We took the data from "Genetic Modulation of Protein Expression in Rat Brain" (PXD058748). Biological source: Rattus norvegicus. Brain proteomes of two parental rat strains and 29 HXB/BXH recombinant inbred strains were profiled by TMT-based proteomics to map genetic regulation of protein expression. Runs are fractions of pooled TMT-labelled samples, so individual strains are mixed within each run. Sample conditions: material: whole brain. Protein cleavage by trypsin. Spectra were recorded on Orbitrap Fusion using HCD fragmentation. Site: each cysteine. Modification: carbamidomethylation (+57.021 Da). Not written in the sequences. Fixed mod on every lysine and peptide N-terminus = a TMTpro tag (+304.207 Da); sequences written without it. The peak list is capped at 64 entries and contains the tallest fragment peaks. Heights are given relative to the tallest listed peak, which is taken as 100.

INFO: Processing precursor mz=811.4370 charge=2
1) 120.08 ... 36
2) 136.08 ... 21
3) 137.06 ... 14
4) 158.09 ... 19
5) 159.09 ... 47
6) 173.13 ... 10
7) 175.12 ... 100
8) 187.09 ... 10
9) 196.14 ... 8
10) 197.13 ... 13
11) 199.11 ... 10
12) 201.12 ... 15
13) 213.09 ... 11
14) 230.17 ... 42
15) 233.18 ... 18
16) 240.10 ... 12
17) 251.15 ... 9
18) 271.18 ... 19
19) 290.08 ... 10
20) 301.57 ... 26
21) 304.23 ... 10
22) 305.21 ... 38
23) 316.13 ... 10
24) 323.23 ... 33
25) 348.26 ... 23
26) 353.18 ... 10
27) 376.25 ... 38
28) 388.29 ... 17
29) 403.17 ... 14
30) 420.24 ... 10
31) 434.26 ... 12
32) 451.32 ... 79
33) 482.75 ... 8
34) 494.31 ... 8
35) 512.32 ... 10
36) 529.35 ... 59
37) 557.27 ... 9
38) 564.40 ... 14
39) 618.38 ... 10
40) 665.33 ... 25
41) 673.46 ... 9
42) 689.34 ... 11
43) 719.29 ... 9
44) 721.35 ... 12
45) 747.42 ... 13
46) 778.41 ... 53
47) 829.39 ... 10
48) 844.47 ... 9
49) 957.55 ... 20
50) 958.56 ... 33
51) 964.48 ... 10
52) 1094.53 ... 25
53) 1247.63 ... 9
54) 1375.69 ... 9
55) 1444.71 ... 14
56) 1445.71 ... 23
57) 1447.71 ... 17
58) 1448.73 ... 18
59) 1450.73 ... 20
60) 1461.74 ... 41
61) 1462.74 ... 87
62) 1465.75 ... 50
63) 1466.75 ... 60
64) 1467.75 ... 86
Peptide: ACELWEQILR (0.99)
Modifications: only the fixed ones; Formula: C66[13C]7H117N17[15N]2O20S; Matched intensity: 32%; Protein: Tetratricopeptide repeat protein 38 (Ttc38, D4ACL2); Location: 170-179; Protein's organism: Rattus norvegicus
Interpreted peaks:
- y1, 175.12
- y4, 529.35
- y6, 844.47
- y7, 957.55
- b1, 376.25
- b3, 665.33
- b4, 778.41
- b5, 964.48
- y1-NH3, 158.09
- y2-NH3, 271.18
- y4-NH3, 512.32
- a1, 348.26
- int. CEL, 403.17
- int. LWEQ, 557.27
- imm. W, 159.09
- tag ion, 305.21